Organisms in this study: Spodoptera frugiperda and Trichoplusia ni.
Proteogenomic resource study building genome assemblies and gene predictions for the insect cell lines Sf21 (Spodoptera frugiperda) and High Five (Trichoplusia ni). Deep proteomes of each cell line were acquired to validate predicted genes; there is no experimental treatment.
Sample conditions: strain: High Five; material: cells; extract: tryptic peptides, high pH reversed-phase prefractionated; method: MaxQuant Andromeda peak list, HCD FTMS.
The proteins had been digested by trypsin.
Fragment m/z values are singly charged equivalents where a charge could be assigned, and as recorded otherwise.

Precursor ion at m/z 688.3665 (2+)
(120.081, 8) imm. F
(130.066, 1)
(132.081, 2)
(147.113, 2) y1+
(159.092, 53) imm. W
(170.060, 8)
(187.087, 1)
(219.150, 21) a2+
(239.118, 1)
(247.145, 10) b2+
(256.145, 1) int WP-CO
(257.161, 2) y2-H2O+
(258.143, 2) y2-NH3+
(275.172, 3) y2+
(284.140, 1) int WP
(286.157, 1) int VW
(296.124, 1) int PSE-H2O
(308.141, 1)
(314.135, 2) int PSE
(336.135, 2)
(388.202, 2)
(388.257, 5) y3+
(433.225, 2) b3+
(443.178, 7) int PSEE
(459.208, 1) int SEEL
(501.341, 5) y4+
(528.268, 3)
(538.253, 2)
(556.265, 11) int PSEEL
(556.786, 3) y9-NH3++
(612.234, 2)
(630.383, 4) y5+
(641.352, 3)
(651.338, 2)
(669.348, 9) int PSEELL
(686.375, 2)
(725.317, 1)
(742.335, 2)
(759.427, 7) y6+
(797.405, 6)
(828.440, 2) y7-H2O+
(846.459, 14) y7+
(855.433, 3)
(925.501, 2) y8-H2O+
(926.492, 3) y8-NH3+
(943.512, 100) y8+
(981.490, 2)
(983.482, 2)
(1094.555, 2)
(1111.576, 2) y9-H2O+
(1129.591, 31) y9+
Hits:
1. FVWPSEELLQK (0.99)
Mods: none; Precursor mass error: +0.1 ppm; Cleavages seen: 9 of 10; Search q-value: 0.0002; Species: Trichoplusia ni; Neutral mass: 1374.718 Da